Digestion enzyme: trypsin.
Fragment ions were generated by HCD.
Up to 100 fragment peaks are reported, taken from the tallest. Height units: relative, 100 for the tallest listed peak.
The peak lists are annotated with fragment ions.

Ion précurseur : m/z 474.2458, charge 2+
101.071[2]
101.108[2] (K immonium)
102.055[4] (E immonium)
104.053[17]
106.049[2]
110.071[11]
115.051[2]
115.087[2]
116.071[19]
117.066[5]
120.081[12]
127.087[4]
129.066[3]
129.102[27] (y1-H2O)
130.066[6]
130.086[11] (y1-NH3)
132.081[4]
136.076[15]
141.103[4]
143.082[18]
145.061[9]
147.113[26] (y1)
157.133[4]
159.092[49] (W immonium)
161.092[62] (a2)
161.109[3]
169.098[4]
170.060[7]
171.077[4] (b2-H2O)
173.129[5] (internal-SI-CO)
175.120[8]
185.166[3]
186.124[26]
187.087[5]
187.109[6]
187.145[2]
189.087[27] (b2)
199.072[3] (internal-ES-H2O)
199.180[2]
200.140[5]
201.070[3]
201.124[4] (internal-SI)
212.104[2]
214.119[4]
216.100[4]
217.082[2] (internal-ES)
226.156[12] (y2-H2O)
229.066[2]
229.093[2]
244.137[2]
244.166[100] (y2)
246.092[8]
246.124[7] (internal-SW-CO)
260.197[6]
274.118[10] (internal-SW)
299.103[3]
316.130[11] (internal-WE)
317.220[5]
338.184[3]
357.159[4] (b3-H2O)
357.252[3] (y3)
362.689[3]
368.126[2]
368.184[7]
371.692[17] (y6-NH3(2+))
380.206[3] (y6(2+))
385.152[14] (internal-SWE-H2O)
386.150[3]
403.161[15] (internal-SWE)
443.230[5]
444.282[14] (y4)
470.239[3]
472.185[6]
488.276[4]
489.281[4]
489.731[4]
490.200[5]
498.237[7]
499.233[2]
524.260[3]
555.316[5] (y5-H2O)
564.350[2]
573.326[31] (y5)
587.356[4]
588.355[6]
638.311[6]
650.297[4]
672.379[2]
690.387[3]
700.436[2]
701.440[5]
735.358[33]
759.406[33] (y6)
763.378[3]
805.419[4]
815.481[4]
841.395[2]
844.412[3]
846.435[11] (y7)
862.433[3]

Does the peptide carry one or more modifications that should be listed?
Modifications to report: none.

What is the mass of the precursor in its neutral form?
946.477 Da, found by subtracting 1.00728 from the m/z and multiplying the difference by 2.

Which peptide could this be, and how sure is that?
TSWESIPK
Est. probability: 0.99
Also possible: -
Probable co-eluting peptide: SGDEMIGLK [z=2] - b2 145.06, y2 260.20, y3 317.22, y6 690.39, y7 805.42, y8 862.43